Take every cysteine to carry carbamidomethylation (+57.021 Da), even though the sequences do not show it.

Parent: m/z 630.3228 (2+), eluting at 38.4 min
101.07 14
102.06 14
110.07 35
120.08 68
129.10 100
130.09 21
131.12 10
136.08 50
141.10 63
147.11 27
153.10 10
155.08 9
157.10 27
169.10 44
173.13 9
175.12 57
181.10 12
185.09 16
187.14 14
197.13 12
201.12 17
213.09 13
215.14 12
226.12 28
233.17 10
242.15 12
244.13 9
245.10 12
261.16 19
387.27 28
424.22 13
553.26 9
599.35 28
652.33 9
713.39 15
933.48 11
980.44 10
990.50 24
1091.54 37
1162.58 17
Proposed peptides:
* PATGGYNPDLVR | 0.99
Chemical formula: C55H86N16O18; Monoisotopic mass: 1258.6306 Da; Explained intensity: 44%; Bond coverage: 8 of 11; Species: Homo sapiens; Stretches of unproven order: G5-Y6, P8-D9, L10-V11
Explained peaks: a2 at 141.10, y1 at 175.12, Imm-Y at 136.08, b2 at 169.10, y10 at 1091.54, y5 at 599.35, y3 at 387.27, y9 at 990.50, y11 at 1162.58, internal PD-CO at 185.09, y6 at 713.39, internal PD at 213.09, a3 at 242.15, y8 at 933.48

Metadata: The sample is from Homo sapiens. Recorded for this sample: strain: HUVEC (primary human umbilical vein endothelial cells); material: endothelial cells; treatment: interleukin 1-beta; extract: cytoplasmic fraction; method: Q Exactive, data-dependent acquisition, label-free. Dissociation method: HCD.